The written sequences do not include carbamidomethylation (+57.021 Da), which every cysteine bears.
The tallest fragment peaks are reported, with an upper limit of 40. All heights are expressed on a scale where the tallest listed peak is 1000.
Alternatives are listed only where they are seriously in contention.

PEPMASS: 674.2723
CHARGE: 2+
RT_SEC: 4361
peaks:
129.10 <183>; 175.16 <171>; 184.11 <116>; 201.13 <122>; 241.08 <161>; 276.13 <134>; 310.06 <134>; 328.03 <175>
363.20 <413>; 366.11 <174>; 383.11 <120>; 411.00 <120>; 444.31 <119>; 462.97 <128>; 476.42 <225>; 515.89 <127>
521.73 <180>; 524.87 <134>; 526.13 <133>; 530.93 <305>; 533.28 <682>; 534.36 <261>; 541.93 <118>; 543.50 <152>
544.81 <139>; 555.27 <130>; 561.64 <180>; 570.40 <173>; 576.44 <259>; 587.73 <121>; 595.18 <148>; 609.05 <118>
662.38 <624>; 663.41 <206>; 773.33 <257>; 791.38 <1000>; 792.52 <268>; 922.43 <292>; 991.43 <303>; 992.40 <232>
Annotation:
y1 175.16
b3-H2O 241.08
y2 276.13
b4-H3PO4 328.03
y3 363.20
y4 476.42
y5 533.28
y5 M+1 534.36
y6 662.38
y6 M+1 663.41
y7-H2O 773.33
y7 791.38
y7 M+1 792.52
y8 922.43
y9-H3PO4 991.43
y9-H3PO4 M+1 992.40
Candidates, best first:
  GSNS(+79.97)MEEGLSTR - 0.65
  GS(+79.97)NSMEEGLSTR - 0.35
From protein: Vacuolar membrane protease (PFF1, P38244) | Organism: Saccharomyces cerevisiae | Observed mass: 1346.530 Da

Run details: Species sampled: Saccharomyces cerevisiae. Protein digestion was performed with trypsin. The peptides were measured on Orbitrap Fusion Lumos. Fragments were measured at unit resolution, so match them within 0.5 m/z.